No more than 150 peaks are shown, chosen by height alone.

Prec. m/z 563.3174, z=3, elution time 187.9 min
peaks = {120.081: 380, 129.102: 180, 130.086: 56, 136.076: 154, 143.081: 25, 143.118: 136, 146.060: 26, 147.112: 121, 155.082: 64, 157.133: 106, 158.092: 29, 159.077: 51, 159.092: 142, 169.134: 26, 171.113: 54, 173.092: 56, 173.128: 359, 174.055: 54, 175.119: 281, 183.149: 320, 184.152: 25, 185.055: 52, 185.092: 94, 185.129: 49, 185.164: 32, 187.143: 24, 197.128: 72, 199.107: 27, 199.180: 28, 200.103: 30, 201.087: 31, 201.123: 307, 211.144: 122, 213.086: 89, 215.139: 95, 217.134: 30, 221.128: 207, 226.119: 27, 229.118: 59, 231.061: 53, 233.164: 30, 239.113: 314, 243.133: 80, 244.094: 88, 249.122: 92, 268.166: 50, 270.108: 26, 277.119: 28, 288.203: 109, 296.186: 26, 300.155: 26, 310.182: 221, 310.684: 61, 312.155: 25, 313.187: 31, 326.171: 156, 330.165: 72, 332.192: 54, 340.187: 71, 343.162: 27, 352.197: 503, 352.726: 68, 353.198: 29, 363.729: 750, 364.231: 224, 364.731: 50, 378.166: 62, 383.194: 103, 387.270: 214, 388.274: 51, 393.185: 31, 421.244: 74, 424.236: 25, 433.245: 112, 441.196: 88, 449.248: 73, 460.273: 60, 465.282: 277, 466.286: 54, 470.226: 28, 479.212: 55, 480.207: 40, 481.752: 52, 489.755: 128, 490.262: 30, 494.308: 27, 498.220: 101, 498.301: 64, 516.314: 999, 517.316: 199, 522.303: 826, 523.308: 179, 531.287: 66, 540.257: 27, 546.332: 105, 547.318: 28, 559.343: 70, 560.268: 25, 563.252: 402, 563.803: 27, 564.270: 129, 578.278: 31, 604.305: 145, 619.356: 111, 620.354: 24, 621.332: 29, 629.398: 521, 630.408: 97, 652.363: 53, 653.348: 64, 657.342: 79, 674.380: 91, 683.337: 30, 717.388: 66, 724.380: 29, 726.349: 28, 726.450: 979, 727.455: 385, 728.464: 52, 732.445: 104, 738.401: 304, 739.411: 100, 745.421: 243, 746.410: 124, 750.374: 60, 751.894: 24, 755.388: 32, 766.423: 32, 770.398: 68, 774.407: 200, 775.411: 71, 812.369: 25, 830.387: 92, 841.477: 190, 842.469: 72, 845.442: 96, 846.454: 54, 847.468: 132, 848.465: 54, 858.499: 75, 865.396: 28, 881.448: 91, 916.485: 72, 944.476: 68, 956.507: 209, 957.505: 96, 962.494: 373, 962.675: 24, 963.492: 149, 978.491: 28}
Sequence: THLLGPLDDPIEVLR
Est. probability: 0.99
Alternatives: none in contention
Molecular formula: C76H126N20O23 | Mass error: -0.1 ppm | Cleavages seen: 13 of 14 | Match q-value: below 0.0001 | Precursor neutral mass: 1686.930 Da | Order not shown by the fragments: T1-H2
Marked peaks: y4 = 516.314 | y6 = 726.450 | b5 = 522.303 | y6^2+ = 363.729 | y5 = 629.398 | b3 = 352.197 | y6 isotope = 727.455 | b9 = 962.494 | int(PL-CO) = 183.149 | b2 = 239.113 | y1 = 175.119 | b4 = 465.282 | y6^2+ isotope = 364.231 | b6^2+ = 310.182 | y3 = 387.270 | y8 = 956.507 | y4 isotope = 517.316 | y7 = 841.477 | b5 isotope = 523.308 | int(PLD) = 326.171 | b9 isotope = 963.492 | int(LG-CO) = 143.118 | b8 = 847.468 | int(PL) = 211.144 | b6 = 619.356 | y2 = 288.203 | b7 = 732.445 | int(GPLD) = 383.194 | y8 isotope = 957.505 | int(IE-CO) = 215.139 | int(DP-CO) = 185.092 | int(DP) = 213.086 | int(PLDD) = 441.196 | int(IE) = 243.133 | y7^2+ = 421.244 | int(PIE) = 340.187 | b9-H2O = 944.476 | int(GP) = 155.082 | y4-H2O = 498.301 | b6^2+ isotope = 310.684 | int(LD) = 229.118 | int(LG) = 171.113 | b4 isotope = 466.286 | b8 isotope = 848.465 | int(DD) = 231.061 | b9^2+ = 481.752 | y6 2nd isotope = 728.464 | y3 isotope = 388.274 | y6^2+ 2nd isotope = 364.731 | int(LGP) = 268.166 | y1-NH3 = 158.092 | b3 isotope = 353.198 | a5 = 494.308 | int(PL-CO) isotope = 184.152 | b8^2+ = 424.236
Looks chimeric with: SLEASVNELAQITGQK (3+, m/z 563.30): y1 = 147.112 | b2 = 201.123 | b3 = 330.165 | y3 = 332.192 | y6 = 674.380 | y7 = 745.421 | b8 = 830.387 | y8 = 858.499

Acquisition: Conditions of this sample: organism: Synechococcus; treatment: uninfected. Digestion: trypsin. Spectra from Q Exactive, fragmentation method HCD.